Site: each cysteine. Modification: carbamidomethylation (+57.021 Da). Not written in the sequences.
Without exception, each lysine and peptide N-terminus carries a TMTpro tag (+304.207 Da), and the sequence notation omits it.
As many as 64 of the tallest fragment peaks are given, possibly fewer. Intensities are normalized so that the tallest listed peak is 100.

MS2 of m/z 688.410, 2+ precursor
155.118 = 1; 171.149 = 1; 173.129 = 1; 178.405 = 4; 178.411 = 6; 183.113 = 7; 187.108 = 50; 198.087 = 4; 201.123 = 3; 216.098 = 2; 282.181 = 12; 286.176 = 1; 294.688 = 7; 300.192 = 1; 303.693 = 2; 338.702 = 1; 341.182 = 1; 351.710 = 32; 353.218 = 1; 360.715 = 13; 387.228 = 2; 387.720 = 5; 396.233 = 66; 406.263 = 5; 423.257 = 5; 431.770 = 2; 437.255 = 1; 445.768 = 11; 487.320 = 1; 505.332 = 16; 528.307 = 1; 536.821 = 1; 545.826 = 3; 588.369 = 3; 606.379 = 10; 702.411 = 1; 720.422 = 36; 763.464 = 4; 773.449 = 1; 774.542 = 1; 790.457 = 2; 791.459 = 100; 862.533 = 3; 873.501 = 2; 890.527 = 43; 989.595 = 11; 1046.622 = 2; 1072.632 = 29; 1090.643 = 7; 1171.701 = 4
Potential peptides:
1. TVTNAVVTVPA	0.99
Chemical formula: C55[13C]7H107N13[15N]2O19 | Matched intensity: 68% | Cleavages seen: 9 of 10 | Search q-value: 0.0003 | Protein match: Heat shock cognate 71 kDa protein (HSPA8, P11142) | Protein positions: 138-148 | Neutral mass: 1374.805 Da | Peptide ends: one end was not made by the enzyme | Residues whose order the peaks leave open: P10-A11
Matched peaks:
- y2 +PA, 187.108
- y3 +V, 286.176
- y4 +T, 387.228
- b1 +T, 406.263
- b2 +V, 505.332
- b3 +T, 606.379
- b4 +N, 720.422
- b5 +A, 791.459
- b6 +V, 890.527
- b7 +V, 989.595
- b8 +T, 1090.643
- b2-H2O, 487.320
- b3-H2O, 588.369
- b4-H2O, 702.411
- b5-H2O, 773.449
- b6-NH3, 873.501
- b8-H2O, 1072.632
- b9-H2O, 1171.701
- a5, 763.464
- a6, 862.533
- internal VT-CO, 173.129
- internal VT-H2O, 183.113
- internal TN-H2O, 198.087
- internal VT, 201.123
- internal TN, 216.098
- internal VVT-H2O, 282.181
- internal VVT, 300.192

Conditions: The sample originates from Homo sapiens. Conditions of this sample: strain: HCT116; material: cell lysate; extract: soluble fraction after 48-58 °C heat gradient; multiplexed treatments: water control, O-acetyl-ADP-ribose, ADP-ribose, nicotinamide, NAD, AMP (1 mM each). The sample was digested using trypsin. Recorded with HCD fragmentation (instrument: Orbitrap Fusion Lumos).